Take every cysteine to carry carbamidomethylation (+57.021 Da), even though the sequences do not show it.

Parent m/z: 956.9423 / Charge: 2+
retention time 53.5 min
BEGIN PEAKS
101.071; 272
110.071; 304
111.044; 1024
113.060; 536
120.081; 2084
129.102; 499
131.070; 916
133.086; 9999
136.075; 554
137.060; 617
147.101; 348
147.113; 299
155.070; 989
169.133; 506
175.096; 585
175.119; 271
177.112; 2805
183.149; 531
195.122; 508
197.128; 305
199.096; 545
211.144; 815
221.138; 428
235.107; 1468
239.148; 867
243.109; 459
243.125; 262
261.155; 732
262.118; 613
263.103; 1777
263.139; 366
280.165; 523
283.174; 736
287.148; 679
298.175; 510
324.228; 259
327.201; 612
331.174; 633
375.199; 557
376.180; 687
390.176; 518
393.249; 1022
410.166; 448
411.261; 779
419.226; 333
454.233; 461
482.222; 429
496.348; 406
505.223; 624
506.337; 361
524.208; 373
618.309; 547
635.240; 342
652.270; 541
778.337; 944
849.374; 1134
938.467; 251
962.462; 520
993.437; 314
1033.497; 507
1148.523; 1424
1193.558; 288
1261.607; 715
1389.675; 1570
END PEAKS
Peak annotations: 147.11 is y1, 261.16 is y2, 376.18 is y3, 505.22 is y4, 618.31 is y5, 778.34 is y6, 849.37 is y7, 962.46 is y8, 1033.50 is y9, 1148.52 is y10, 1261.61 is y11, 1389.68 is y12, 263.10 is b2, 410.17 is b3, 524.21 is b4, 652.27 is b5, 129.10 is y1-H2O, 635.24 is b5-NH3, 235.11 is a2, 390.18 is int(FNQ), 101.07 is imm Q, 120.08 is imm F
Peptide candidates:
1) DFFNQIDALACLEDNK	secure, 99%
Mods: only the fixed ones; Formula: C83H125N21O29S; Calculated mass: 1911.8673 Da; Mass error: +1.4 ppm; Bonds covered: 14 of 15; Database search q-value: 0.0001; Neutral mass: 1911.870 Da; Residues the ladder does not order: D1-F2

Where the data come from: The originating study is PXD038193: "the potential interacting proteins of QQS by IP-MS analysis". Sample species: Arabidopsis thaliana. The sample: material: anthers; time: flower stage 12-15; genotype: QQS overexpression (35S:QQS-Flag); extract: anti-FLAG immunoprecipitation. The peptides come from proteins digested with trypsin. Spectra were recorded on LTQ using HCD fragmentation.